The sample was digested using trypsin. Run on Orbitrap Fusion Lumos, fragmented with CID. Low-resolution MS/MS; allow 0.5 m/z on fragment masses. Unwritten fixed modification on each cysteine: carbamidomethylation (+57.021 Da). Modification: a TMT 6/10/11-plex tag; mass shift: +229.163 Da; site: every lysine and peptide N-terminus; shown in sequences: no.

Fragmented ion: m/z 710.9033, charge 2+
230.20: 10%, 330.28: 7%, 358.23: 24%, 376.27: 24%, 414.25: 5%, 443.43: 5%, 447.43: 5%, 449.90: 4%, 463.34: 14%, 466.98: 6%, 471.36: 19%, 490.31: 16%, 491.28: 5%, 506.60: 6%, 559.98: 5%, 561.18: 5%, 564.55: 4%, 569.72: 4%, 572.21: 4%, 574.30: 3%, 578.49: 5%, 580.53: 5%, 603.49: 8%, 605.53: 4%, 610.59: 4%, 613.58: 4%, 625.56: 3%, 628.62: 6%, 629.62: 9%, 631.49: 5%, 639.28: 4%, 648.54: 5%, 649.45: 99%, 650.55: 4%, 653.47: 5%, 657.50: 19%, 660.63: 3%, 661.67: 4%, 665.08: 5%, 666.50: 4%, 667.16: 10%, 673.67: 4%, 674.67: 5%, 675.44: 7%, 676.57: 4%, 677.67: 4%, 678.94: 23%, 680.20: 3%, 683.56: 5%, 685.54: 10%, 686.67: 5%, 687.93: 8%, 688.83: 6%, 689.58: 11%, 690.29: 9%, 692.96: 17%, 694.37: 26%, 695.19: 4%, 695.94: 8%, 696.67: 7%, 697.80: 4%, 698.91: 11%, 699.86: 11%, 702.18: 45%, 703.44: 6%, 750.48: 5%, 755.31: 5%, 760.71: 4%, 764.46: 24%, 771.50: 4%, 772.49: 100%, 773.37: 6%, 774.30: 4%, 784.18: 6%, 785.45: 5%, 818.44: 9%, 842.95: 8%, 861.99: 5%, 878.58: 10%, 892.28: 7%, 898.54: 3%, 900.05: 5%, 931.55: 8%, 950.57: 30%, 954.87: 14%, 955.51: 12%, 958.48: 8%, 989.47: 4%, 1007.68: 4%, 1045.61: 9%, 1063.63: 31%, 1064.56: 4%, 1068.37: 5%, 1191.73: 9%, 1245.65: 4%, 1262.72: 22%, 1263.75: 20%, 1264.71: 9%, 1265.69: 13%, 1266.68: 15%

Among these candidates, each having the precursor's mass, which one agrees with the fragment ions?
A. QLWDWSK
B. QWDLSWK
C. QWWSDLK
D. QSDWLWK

A (QLWDWSK). Count the b and y ions that match: 12 for A, 6 for B, 4 for C and 7 for D.

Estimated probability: 99%
Matched peaks: b4 772.49 | y3 649.45 | parent-H2O^2 702.18 | y6 1063.63 | y5 950.57 | b1 358.23 | y1 376.27 | y4 764.46 | b2 471.36 | b3 657.50 | y2 463.34 | b6 1045.61 | b5 958.48 | a1 330.28 | b4 13C 773.37 | a2 443.43 | y3-H2O 631.49 | y3 13C 650.55 | y6 13C 1064.56